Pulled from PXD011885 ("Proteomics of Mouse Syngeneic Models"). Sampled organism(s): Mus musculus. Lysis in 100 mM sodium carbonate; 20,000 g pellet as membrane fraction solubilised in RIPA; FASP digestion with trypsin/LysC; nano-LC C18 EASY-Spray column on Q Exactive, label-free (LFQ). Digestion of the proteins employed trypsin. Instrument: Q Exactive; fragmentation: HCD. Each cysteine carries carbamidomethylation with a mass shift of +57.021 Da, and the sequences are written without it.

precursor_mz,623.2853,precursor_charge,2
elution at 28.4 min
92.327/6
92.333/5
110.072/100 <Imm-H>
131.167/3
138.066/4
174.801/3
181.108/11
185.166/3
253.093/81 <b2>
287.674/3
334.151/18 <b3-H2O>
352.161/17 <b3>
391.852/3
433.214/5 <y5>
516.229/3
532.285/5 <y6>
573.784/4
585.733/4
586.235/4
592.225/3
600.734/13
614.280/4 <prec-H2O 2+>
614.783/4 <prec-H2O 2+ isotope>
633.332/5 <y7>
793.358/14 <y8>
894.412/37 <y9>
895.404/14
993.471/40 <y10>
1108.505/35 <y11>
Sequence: HDVTCTVSGGGR, probability 0.99
PTMs: only the fixed ones
Chemical formula: C48H80N18O19S
Calculated monoisotopic mass: 1244.5568 Da
Precursor mass error: -0.6 ppm
Explained intensity: 81%
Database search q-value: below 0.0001
Taxon: Mus musculus
Precursor neutral mass: 1244.556 Da
Order taken from the database: S8-R12